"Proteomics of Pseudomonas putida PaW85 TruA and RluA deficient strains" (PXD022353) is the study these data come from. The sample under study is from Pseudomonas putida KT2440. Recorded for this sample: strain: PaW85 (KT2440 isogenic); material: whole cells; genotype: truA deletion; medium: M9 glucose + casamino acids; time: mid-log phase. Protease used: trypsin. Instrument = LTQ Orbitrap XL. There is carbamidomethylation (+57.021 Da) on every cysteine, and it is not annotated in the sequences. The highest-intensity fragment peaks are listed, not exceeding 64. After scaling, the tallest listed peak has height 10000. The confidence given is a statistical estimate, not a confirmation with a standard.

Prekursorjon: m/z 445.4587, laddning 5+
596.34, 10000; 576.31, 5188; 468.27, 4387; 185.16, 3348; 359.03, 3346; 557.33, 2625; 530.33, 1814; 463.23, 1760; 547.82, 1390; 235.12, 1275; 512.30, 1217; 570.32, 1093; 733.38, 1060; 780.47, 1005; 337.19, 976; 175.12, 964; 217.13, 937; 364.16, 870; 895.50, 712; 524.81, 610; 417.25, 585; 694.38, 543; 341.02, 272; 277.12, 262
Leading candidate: LVPHEVLPFPAKDHLLLER
Certainty: 99%
Backbone bonds with an ion: 9 of 18
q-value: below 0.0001
Protein's organism: Pseudomonas putida
Measured neutral mass: 2222.257 Da
Order taken from the database: L1-E5, V6-F9, H14-L15, L17-E18
Identified fragments: 175.12 = y1, 185.16 = a2, 235.12 = int. PH, 364.16 = int. PHE, 417.25 = y3, 463.23 = int. VPHE, 512.30 = y8++, 530.33 = y4, 547.82 = y9++, 576.31 = b5, 596.34 = y10++, 780.47 = y6, 895.50 = y7